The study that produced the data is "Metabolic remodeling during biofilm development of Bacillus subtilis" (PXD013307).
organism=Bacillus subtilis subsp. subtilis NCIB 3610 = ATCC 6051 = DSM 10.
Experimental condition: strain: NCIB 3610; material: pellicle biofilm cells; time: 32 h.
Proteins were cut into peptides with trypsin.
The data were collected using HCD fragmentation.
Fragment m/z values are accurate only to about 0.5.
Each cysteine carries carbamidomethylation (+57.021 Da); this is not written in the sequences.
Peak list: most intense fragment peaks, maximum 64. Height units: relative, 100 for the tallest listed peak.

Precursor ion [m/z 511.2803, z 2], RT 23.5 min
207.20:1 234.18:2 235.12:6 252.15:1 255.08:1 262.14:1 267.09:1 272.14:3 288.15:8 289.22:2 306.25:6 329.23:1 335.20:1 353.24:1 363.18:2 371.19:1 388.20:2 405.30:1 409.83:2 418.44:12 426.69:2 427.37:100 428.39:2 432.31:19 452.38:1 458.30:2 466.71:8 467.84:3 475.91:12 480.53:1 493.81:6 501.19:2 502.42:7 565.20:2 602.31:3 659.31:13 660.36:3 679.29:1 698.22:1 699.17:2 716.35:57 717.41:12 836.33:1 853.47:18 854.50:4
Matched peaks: 388.20 y3 | 501.19 y4 | 602.31 y5 | 659.31 y6 | 716.35 y7 | 853.47 y8 | 427.37 y8 2+ | 475.91 y9 2+ | 306.25 b3 | 272.14 y2-NH3 | 418.44 y8-H2O 2+ | 466.71 y9-H2O 2+ | 288.15 b3-H2O | 502.42 p-H2O 2+ | 660.36 y6 iso1 | 717.41 y7 iso1 | 854.50 y8 iso1
Suggested sequence: APHGGTLVNR (0.99)
PTMs: none
Elemental formula: C43H72N16O13
Calculated mass: 1020.5465 Da
Mass error: -0.4 ppm
Share of listed intensity explained: 80%
Bonds covered: 7 of 9
Protein match: Sulfate adenylyltransferase (sat, O34764)
Residues: 4-13
Organism: Bacillus subtilis
Precursor neutral mass: 1020.546 Da
Peptide ends: one end was not made by the enzyme
Residues the ladder does not order: V8-R10